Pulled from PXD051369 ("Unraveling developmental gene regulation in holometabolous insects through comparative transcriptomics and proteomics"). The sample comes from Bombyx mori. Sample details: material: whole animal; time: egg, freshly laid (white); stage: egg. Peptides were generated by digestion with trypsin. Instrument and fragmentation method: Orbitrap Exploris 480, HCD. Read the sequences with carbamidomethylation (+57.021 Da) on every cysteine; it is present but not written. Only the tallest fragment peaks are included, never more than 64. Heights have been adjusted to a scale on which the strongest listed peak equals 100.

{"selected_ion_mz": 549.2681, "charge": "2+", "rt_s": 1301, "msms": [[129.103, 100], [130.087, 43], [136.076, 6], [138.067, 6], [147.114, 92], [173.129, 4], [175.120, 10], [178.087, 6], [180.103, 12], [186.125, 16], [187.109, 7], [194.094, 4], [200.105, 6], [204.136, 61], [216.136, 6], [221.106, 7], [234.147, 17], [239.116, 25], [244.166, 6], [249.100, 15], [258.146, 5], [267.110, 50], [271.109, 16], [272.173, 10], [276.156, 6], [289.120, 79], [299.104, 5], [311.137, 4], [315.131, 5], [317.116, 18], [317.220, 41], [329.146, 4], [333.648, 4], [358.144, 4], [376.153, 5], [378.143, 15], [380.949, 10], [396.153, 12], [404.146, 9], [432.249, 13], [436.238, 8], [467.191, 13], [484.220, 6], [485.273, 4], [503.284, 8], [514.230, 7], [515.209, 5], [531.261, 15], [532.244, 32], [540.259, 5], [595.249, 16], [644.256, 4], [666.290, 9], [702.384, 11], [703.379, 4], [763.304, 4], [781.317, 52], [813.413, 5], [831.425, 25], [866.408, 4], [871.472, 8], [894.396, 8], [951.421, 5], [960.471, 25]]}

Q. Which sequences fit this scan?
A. HEEAQADLGK
Chance of being right: 0.99

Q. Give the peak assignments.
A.
  129.103 y1-H2O
  147.114 y1
  289.120 b5-H2O(2+)
  204.136 y2
  781.317 b7
  267.110 b2
  130.087 y1-NH3
  317.220 y3
  239.116 a2
  831.425 y8
  960.471 y9
  186.125 y2-H2O
  595.249 b5
  249.100 b2-H2O
  378.143 b3-H2O
  432.249 y4
  467.191 b4
  396.153 b3
  702.384 y7
  666.290 b6
  503.284 y5
  894.396 b8
  187.109 y2-NH3
  200.105 int AQ
  315.131 int QAD
  951.421 b9
  813.413 y8-H2O
  540.259 prec-H2O(2+)
  311.137 int EAQ-H2O
  866.408 a8
  485.273 y5-H2O
  329.146 int EAQ
  763.304 b7-H2O
  333.648 b6(2+)

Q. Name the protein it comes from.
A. Mitochondrial import receptor subunit TOM70 (A0A8R2AK54), residues 285 to 294.

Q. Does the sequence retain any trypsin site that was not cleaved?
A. Zero.

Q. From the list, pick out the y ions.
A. y1, y2, y3, y4, y5, y7, y8 and y9.

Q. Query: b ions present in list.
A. b2, b3, b4, b5, b6, b7, b8 and b9.